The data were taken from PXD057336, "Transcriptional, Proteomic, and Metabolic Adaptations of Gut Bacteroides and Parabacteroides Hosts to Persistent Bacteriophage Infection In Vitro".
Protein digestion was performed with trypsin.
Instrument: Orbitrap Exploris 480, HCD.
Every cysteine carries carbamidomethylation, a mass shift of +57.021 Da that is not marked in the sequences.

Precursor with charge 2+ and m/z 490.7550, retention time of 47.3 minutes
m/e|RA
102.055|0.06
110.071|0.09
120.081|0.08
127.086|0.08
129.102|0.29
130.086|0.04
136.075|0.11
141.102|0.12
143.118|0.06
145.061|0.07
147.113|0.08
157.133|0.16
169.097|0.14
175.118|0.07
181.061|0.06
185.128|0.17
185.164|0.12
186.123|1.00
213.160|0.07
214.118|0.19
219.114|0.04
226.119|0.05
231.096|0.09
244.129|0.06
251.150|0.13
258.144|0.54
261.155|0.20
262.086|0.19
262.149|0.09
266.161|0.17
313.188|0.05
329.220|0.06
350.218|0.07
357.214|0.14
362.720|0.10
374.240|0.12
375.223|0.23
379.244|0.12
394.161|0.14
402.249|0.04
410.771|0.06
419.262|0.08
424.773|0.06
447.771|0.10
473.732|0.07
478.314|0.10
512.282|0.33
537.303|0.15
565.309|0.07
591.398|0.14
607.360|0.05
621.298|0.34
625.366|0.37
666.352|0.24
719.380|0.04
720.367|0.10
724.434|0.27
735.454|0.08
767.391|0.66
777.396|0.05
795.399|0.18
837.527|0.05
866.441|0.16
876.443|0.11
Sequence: NVTEYLNK
Confidence in the match: very high, 99%
PTMs: none; Molecular formula: C43H69N11O15; Precursor mass error: -2.1 ppm; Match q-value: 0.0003; Species: Bacteroides intestinalis; Neutral mass: 979.495 Da
Assigned peaks:
- E immonium, 102.055
- y1-H2O, 129.102
- y1-NH3, 130.086
- Y immonium, 136.075
- y1, 147.113
- a2, 186.123
- b2, 214.118
- y2-NH3, 244.129
- y2, 261.155
- y3-NH3, 357.214
- y3, 374.240
- internal TEY, 394.161
- y4, 537.303
- y6, 767.391
Further peaks fit a co-eluting peptide: SGLVIHKLD [z=2] - b2 145.061, b3 258.144, y3 375.223, y4 512.282, y5 625.366, y6 724.434, b7 735.454